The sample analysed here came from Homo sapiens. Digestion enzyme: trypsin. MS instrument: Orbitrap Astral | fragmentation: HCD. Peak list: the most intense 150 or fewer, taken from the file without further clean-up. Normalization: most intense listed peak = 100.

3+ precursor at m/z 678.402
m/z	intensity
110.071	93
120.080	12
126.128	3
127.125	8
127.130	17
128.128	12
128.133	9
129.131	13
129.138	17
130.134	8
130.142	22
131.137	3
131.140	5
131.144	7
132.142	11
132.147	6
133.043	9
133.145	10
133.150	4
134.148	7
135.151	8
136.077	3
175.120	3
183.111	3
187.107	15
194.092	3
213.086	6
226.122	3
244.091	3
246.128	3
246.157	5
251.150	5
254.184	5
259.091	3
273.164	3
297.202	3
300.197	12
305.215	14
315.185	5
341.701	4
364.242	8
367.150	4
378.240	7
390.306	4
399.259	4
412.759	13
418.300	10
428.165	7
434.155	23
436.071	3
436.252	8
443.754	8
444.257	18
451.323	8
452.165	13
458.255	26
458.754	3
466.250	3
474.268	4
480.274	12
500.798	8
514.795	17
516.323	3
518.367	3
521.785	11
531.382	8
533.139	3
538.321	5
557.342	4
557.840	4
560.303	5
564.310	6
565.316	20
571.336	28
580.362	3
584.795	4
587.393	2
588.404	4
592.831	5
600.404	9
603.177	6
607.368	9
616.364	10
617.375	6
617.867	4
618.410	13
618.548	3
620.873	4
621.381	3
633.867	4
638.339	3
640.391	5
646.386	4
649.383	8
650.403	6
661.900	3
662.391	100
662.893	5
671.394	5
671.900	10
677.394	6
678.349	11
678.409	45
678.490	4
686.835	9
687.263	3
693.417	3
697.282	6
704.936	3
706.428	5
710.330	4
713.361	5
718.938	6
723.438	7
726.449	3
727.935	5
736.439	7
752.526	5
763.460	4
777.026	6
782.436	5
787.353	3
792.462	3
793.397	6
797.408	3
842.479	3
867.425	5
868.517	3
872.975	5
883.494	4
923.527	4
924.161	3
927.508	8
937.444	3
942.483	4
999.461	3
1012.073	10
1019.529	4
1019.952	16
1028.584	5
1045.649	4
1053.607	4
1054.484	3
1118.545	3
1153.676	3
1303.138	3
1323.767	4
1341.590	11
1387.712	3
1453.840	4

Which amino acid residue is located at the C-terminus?
Alanine, written A.

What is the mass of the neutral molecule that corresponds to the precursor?
2032.184 Da, where the mass equals 3 times (m/z − 1.00728).

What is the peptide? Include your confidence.
(+304.21)-LLSHC(+57.02)LLVTLAAHLPA
Match confidence: near certain, 99%

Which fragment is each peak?
b(9)-H2O^2+ (662.391), imm. H (110.071), b(7)^2+ (571.336), b(5)^2+ (458.255), reporter (130.142), b(6)^2+ (514.795), reporter (127.130), reporter (129.138), y(2) (187.107), whole tag (305.215), reporter (129.131), b(3) (618.410), reporter (128.128), y(3) (300.197), reporter (132.142), reporter (133.145), b(1) (418.300), b(3)-H2O (600.404), imm. C(cam) (133.043), reporter (128.133), reporter (135.151), b(2) (531.382), reporter (127.125), reporter (130.134), reporter (134.148), reporter (131.144), b(4)^2+ (378.240), reporter (132.147), b(10)-H2O^2+ (718.938), b(9)-H2O^2+ 13C (662.893), b(10)^2+ (727.935), internal HL (251.150), b(6) (1028.584), b(9)^2+ (671.394), reporter (131.140), a(1) (390.306), b(8)^2+ (620.873), reporter (133.150), b(9)-H2O (1323.767), b(11)^2+ (763.460), reporter (126.128), b(5)^2+ 13C (458.754), reporter (131.137)